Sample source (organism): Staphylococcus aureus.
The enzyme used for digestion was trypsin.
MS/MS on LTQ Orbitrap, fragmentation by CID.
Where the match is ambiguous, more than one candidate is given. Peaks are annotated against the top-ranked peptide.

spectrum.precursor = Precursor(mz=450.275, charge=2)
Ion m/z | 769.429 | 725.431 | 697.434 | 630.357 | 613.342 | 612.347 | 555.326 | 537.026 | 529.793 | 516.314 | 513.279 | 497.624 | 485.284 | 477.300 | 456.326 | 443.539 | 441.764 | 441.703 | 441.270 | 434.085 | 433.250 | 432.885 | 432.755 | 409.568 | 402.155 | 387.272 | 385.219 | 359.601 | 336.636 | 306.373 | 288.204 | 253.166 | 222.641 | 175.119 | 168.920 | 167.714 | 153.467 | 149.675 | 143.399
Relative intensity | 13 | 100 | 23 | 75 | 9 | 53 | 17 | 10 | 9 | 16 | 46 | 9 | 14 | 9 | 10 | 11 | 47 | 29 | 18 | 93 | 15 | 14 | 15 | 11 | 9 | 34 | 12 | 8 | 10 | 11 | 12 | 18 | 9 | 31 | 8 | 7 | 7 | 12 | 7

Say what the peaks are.
175.119 → y1
288.204 → y2
387.272 → y3
516.314 → y4
630.357 → y5
513.279 → b4
612.347 → b5
725.431 → b6
769.429 → y6-NH3
385.219 → y6-NH3(2+)
253.166 → b2-NH3
485.284 → a4
697.434 → a6
441.270 → p-H2O(2+)
441.764 → p-NH3(2+)

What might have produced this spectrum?
IRNEVIR
Certainty: 0.98

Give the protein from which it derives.
Asparagine--tRNA ligase (asnS, P67571), residues 132 to 138.